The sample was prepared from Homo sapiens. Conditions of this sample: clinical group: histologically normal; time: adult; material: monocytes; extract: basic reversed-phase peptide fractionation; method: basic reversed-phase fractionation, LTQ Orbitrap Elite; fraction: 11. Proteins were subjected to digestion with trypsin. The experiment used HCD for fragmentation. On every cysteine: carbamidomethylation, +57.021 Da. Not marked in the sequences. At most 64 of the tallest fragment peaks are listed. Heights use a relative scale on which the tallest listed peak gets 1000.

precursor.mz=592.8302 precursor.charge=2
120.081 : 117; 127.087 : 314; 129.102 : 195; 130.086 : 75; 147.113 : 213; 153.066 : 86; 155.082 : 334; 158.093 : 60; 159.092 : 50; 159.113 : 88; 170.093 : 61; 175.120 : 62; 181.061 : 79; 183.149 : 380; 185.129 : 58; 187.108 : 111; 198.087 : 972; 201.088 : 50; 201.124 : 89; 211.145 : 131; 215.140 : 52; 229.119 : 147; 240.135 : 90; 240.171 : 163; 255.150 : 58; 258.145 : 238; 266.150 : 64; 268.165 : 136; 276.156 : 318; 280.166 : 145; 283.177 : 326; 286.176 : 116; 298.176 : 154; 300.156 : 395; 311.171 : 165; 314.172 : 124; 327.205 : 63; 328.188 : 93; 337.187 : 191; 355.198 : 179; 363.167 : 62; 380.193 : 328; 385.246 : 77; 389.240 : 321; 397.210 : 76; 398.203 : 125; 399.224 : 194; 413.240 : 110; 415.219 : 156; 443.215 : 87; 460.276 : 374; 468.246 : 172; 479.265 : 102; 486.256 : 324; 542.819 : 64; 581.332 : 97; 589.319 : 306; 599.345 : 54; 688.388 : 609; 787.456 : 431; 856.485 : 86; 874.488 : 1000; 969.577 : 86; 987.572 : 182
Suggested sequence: [Carbamyl]-GPLSVVEAIEK, secure
Mods: carbamylation on the N-terminus; Calculated mass: 1183.6449 Da; Precursor mass error: +0.8 ppm; Explained intensity: 76%; Source protein: Microtubule-actin cross-linking factor 1, isoforms 1/2/3/4/5 (MACF1, Q9UPN3); Residues: 1635-1645
Annotation:
ion	m/z
y1-H2O	129.102
y1-NH3	130.086
y1	147.113
internal-SV-CO	159.113
a2	170.093
internal-PL-CO	183.149
internal-AI	185.129
internal-SV	187.108
b2	198.087
internal-EA	201.088
internal-LS	201.124
internal-PL	211.145
internal-VE	229.119
y2-H2O	258.145
internal-SVV-H2O	268.165
y2	276.156
internal-PLS-H2O	280.166
a3	283.177
internal-SVV	286.176
internal-PLS	298.176
internal-VEA	300.156
b3	311.171
internal-EAI	314.172
internal-VVE	328.188
b4-H2O	380.193
y3	389.240
b4	398.203
internal-VVEA	399.224
internal-VEAI	413.240
internal-SVVE	415.219
internal-EAIE	443.215
y4	460.276
b5-H2O	479.265
y10++	542.819
y5	589.319
y6	688.388
y7	787.456
y8-H2O	856.485
y8	874.488
y9	987.572